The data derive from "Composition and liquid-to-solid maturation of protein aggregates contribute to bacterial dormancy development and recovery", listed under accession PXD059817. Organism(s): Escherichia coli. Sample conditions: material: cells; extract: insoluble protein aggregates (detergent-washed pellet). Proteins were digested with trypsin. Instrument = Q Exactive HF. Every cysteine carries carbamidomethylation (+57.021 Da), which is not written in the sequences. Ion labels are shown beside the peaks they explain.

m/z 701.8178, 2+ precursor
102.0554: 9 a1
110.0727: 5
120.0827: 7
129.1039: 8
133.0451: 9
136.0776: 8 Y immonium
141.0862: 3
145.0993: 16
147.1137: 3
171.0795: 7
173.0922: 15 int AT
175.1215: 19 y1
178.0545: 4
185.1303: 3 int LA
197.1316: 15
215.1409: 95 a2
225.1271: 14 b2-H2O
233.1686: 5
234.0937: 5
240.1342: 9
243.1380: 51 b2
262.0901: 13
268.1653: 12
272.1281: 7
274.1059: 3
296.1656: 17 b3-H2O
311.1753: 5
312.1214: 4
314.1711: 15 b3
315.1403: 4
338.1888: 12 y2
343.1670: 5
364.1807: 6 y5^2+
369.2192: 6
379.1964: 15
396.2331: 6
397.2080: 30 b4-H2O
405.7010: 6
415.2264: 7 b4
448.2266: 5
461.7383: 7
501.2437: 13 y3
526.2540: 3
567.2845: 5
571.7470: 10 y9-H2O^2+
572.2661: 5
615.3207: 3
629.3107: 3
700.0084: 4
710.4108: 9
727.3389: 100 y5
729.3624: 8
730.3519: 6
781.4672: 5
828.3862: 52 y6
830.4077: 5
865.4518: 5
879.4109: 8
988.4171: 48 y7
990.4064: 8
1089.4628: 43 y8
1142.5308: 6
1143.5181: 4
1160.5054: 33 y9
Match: ELATCTPEYYR
Chance of being right: 0.99
Monoisotopic mass: 1401.6235 Da | Share of listed intensity explained: 68% | Bond coverage: 8 of 10 | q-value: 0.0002 | Protein match: Leucine--tRNA ligase (leuS, Q8XBN8) | Residues: 124-134